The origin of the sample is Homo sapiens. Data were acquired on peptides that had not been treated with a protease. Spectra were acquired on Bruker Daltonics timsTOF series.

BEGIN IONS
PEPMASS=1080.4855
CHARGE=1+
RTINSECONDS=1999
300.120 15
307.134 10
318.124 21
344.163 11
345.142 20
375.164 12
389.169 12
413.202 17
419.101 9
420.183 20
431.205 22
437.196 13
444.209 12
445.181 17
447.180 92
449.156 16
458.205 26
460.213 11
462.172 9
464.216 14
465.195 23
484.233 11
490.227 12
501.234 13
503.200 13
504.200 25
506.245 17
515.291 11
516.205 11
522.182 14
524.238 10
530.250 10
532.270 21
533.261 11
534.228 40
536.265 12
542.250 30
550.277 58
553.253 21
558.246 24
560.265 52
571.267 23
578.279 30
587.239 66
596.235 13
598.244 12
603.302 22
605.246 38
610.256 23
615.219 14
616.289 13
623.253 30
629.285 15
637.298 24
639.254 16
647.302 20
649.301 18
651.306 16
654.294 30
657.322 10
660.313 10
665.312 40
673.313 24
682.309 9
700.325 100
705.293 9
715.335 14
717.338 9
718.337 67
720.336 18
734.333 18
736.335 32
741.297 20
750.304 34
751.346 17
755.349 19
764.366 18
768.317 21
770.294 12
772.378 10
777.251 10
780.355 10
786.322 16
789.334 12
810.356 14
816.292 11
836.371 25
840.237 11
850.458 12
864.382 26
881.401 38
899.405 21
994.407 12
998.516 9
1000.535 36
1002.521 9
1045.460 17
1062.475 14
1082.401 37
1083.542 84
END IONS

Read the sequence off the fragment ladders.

Precursor: m/z 1080.4855; charge: 1+; neutral mass: 1079.478 Da.

Stepping through the y ions from the C-terminus, beginning from water plus a proton (19.018):
y2 345.142: +326.124 = tentatively Y + Y
y4 503.200: +158.058 = a gap that may be A + S, or G + T (this step gives no order)
y5 616.289: +113.089 = L/I
y6 717.338: +101.049 = T
Difference between MH+ and the last y ion: 363.15 = residues left unassigned

With a proton (1.007) as the starting point, the b ladder from the N-terminus reads:
b? 465.195: +464.188 = residues left unassigned
b? 578.279: +113.084 = L/I
b? 665.312: +87.033 = S
b? 736.335: +71.023 = A
b? 899.405: +163.070 = Y
From: last b ion; to: whole peptide (MH+ - H2O); difference: 163.07 = Y

These steps get as far as <gap 363.15>TLSAYY, leaving the gaps open. Read L as L or I.

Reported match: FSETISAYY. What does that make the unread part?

FSE weighs 363.143, for the gap of 363.15.
Whole peptide: calculated 1079.481 Da, measured 1079.478.

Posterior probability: 99%
Fragment assignments: int SET-H2O = 300.120; int SET = 318.124; y2 = 345.142; int SETI = 431.205; a4 = 437.196; b4-H2O = 447.180; b4 = 465.195; y4 = 503.200; a5 = 550.277; b5-H2O = 560.265; b5 = 578.279; y5 = 616.289; b6-H2O = 647.302; b6 = 665.312; y6 = 717.338; b7-H2O = 718.337; b7 = 736.335; b8-H2O = 881.401; b8 = 899.405; parent-H2O = 1062.475